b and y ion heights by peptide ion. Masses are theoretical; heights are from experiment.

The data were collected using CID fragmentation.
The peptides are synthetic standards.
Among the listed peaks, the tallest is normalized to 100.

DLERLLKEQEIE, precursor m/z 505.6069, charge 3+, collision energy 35
148.060	5	y1
229.118	2	b2
261.145	3	y2
314.177	1	b5^2
358.161	2	b3
370.719	2	b6^2
388.195	1	y6^2
390.187	1	y3
434.766	1	b7^2
444.737	1	y7^2
499.287	1	b8^2
514.262	1	b4
518.246	1	y4
563.317	3	b9^2
579.330	1	y9^2
627.838	22	b10^2
643.851	5	y10^2
647.288	1	y5
684.380	100	b11^2
700.393	1	y11^2
740.430	14	b6
775.383	1	y6
868.525	1	b7
888.467	1	y7

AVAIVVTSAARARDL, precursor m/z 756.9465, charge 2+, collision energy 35
242.150	4	b3
247.129	1	y2
355.234	6	b4
403.230	1	y3
430.241	1	y8^2
454.302	4	b5
474.267	3	y4
480.765	1	y9^2
520.317	1	b11^2
530.299	1	y10^2
553.371	2	b6
579.833	3	y11^2
630.368	1	y5
633.886	16	b13^2
636.375	2	y12^2
654.419	1	b7
671.894	4	y13^2
691.399	100	b14^2
721.428	1	y14^2
741.451	1	b8
772.442	1	y7
812.488	2	b9
859.474	1	y8
883.525	1	b10
960.522	2	y9
1039.626	3	b11
1059.591	2	y10
1110.663	1	b12
1158.659	1	y11
1266.764	1	b13
1271.743	1	y12
1342.780	1	y13
1441.849	1	y14

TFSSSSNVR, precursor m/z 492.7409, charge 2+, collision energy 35
175.119	2	y1
238.135	1	y4^2
249.123	35	b2
274.187	1	y2
325.167	1	y6^2
336.155	8	b3
368.683	2	y7^2
388.230	2	y3
423.187	3	b4
442.217	6	y8^2
475.262	16	y4
510.219	1	b5
562.294	21	y5
597.251	1	b6
649.326	17	y6
711.294	1	b7
736.358	100	y7
810.363	1	b8
883.427	1	y8

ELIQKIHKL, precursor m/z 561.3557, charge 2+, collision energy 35
243.134	18	b2
255.674	1	y4^2
260.197	20	y2
319.721	1	y5^2
356.218	4	b3
363.231	1	b6^2
383.750	5	y6^2
397.256	23	y3
431.761	8	b7^2
440.292	33	y7^2
484.277	3	b4
495.808	100	b8^2
496.834	43	y8^2
510.340	13	y4
612.372	4	b5
638.435	17	y5
725.456	13	b6
766.493	20	y6
862.515	24	b7
879.577	13	y7
990.609	1	b8

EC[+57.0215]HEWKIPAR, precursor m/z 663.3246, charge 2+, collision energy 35
246.156	1	y2
290.081	6	b2
343.209	92	y3
371.634	2	b5^2
427.139	14	b3
435.682	3	b6^2
450.259	4	y7^2
456.293	61	y4
492.224	34	b7^2
518.788	100	y8^2
556.182	32	b4
584.388	46	y5
598.803	51	y9^2
742.261	26	b5
770.467	76	y6
870.356	19	b6
899.510	36	y7
983.440	35	b7
1036.569	14	y8
1080.493	1	b8
1151.530	11	b9
1196.599	2	y9

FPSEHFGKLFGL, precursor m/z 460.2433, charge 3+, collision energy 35
132.102	1	y1
189.123	2	y2
245.128	7	b2
299.635	7	b5^2
332.160	1	b3
336.192	2	y3
373.169	4	b6^2
391.234	11	y7^2
401.680	1	b7^2
449.276	1	y4
461.203	1	b4
465.727	1	b8^2
522.269	6	b9^2
567.801	46	y10^2
577.371	1	y5
595.803	3	b10^2
598.262	9	b5
616.327	100	y11^2
624.314	6	b11^2
634.392	11	y6
745.330	1	b6
781.461	6	y7
802.352	1	b7
918.520	1	y8
930.447	1	b8
1043.531	1	b9
1047.562	1	y9

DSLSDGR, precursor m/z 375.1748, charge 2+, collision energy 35
175.119	18	y1
203.066	24	b2
232.140	6	y2
274.145	11	y5^2
316.150	19	b3
317.661	4	y6^2
347.167	48	y3
403.182	7	b4
434.199	100	y4
518.209	3	b5
547.283	50	y5
575.231	2	b6
634.315	1	y6

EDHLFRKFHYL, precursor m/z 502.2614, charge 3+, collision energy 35
245.077	3	b2
248.114	1	b4^2
290.150	1	y4^2
295.165	24	y2
354.197	1	y5^2
382.136	3	b3
432.224	6	y3
432.248	6	y6^2
463.746	3	b7^2
495.220	2	b4
505.782	9	y7^2
562.324	26	y8^2
579.293	3	y4
605.809	26	b9^2
630.854	26	y9^2
642.288	1	b5
687.341	100	b10^2
688.367	20	y10^2
707.388	2	y5
798.389	1	b6
863.489	1	y6
1010.557	1	y7
1073.553	1	b8
1123.641	1	y8

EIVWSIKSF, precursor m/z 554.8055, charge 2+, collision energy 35
166.086	11	y1
243.134	22	b2
253.118	43	y2
291.168	1	y5^2
342.202	17	b3
381.213	60	y3
384.208	13	y6^2
428.750	1	b7^2
433.742	25	y7^2
472.266	9	b8^2
490.284	1	y8^2
494.297	28	y4
528.282	15	b4
581.329	100	y5
615.314	7	b5
728.398	15	b6
767.409	90	y6
856.493	20	b7
866.477	42	y7
943.525	15	b8
979.561	1	y8